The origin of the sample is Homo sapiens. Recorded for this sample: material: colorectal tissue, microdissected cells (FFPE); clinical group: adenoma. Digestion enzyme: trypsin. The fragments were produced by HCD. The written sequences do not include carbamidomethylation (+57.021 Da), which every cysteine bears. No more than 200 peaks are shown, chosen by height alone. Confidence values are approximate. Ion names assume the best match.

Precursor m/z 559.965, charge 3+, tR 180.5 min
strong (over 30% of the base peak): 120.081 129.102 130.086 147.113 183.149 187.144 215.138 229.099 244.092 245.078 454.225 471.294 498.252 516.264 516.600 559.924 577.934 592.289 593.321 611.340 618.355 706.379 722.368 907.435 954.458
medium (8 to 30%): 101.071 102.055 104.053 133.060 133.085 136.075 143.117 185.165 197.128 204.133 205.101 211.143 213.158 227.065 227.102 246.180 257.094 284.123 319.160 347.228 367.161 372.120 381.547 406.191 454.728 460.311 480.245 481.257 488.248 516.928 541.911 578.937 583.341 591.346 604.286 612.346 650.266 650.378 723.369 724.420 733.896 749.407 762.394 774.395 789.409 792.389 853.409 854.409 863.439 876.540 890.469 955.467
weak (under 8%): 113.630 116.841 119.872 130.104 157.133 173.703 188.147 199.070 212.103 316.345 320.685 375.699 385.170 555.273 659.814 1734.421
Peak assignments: 147.113: y1+ +K, 246.180: y2+ +V, 347.228: y3+ +T, 460.311: y4+ +L, 591.346: y5+ +M, 706.379: y6+ +D, 853.409: y7+ +M[Oxidation], 954.458: y8+ +T, 211.143: b2+ +IP, 498.252: b5+ +EGT, 611.340: b6+ +I, 724.420: b7+ +L, 129.102: y1-H2O+, 130.086: y1-NH3+, 789.409: y7-CH4SO+, 774.395: y14-NH3++, 480.245: b5-H2O+, 593.321: b6-H2O+, 183.149: a2+, 583.341: a6+, 284.123: PEG internal, 385.170: PEGT internal, 102.055: E immonium, 104.053: M immonium, 130.104: y1-H2O+ iso1, 612.346: b6+ iso1, 854.409: y7+ iso1, 955.467: y8+ iso1
Suggested sequence: IPEGTILTM[Oxidation]DMLTVK
Est. probability: 90%
Alternative assignments: IPEGTILTMDM[Oxidation]LTVK - 10%
Positional isomers that this scan does not fully resolve.
Mods: oxidation on M9
Calculated monoisotopic mass: 1676.8729 Da
Explained intensity: 33%
Protein: N-acetylneuraminate-9-phosphate synthase (NANS, Q9NR45)
Protein's organism: Homo sapiens
Residues whose order the peaks leave open: I1-P2, E3-T5